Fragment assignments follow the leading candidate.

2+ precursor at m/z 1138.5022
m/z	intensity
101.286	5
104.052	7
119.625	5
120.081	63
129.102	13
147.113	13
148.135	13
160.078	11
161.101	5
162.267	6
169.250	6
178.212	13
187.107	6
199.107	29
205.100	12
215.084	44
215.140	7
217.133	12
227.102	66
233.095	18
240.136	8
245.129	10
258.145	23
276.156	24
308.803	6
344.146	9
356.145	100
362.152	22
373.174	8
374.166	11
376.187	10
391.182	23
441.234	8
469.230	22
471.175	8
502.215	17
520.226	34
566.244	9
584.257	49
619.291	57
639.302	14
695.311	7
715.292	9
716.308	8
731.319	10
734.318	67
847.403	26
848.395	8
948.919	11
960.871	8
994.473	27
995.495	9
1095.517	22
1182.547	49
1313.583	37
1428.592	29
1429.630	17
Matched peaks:
ion	m/z
immonium M	104.052
immonium F	120.081
y1-H2O	129.102
y1	147.113
int. PE-CO	199.107
a2	205.100
b2-H2O	215.084
int. FP-CO	217.133
int. PE	227.102
b2	233.095
int. FP	245.129
y2-H2O	258.145
y2	276.156
int. DVE	344.146
int. PEE	356.145
b3-H2O	362.152
y3-H2O	373.174
int. FID	376.187
y3	391.182
int. PEEL	469.230
y4-H2O	502.215
y4	520.226
int. PEELD	584.257
y5	619.291
int. PEELDM	715.292
y6-H2O	716.308
y6	734.318
y7	847.403
b7	848.395
y16++	948.919
y8	994.473
y9	1095.517
y10	1182.547
y11	1313.583
Hits: {"MTFPEELDMSTFIDVEDEK": "secure"}
Modifications: none
Formula: C99H150N20O37S2
Mass error: -0.6 ppm
Cleavages seen: 14 of 18
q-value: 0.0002

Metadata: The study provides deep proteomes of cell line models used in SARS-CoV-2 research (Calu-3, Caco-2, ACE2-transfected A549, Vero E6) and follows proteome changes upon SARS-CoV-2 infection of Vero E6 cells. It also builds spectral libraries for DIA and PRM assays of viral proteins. Experimental condition: material: cells. Protease: trypsin. MS/MS acquired on Orbitrap Fusion Lumos.